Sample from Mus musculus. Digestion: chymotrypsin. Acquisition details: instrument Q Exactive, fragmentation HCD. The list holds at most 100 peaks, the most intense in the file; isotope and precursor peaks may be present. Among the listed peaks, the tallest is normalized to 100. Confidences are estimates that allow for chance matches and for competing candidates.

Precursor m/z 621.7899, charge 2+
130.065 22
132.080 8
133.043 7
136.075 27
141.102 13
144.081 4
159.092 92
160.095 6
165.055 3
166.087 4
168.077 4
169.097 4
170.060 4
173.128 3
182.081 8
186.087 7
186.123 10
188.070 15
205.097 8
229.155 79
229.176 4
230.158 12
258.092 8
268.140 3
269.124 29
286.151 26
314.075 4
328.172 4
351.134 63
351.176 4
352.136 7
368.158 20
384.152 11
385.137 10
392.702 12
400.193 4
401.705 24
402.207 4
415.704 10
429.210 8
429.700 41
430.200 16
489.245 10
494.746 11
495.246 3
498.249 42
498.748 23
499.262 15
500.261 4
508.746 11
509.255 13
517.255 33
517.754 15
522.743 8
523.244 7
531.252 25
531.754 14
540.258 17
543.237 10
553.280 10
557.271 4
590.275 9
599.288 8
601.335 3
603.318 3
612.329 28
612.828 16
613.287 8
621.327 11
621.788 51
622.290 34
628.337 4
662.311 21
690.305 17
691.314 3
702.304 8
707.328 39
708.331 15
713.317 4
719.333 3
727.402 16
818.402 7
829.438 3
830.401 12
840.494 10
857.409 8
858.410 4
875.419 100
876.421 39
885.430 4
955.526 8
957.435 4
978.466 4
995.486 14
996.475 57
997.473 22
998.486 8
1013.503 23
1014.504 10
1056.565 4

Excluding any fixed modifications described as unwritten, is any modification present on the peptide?
Yes. To be listed: carbamidomethylation on C4 and carbamidomethylation on K6.

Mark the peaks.
182.081 y1+, 368.158 y2+, 553.280 y3+, 957.435 y6+, 557.271 y7++, 286.151 b2+, 543.237 b4+, 690.305 b5+, 875.419 b6+, 531.252 b7++, 268.140 b2-H2O+, 269.124 b2-NH3+, 857.409 b6-H2O+, 429.210 b6-H2O++, 429.700 b6-NH3++, 522.743 b7-NH3++, 662.311 a5+, 613.287 prec-NH3++, 621.788 prec++, 590.275 PC(+57.02)FK(+57.02) internal, 133.043 Imm-C(cam), 136.075 Imm-Y, 159.092 Imm-W, 160.095 Imm-W isotope, 430.200 b6-NH3++ isotope, 523.244 b7-NH3++ isotope, 531.754 b7++ isotope, 622.290 prec++ isotope, 691.314 b5+ isotope, 858.410 b6-H2O+ isotope, 876.421 b6+ isotope

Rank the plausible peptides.
ERPC(+57.02)FK(+57.02)WY (prob. 90%)

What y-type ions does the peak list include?
y1, y2, y3, y6 and y7.

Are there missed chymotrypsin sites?
The chain stayed uncut after F5 and W7, which makes 2.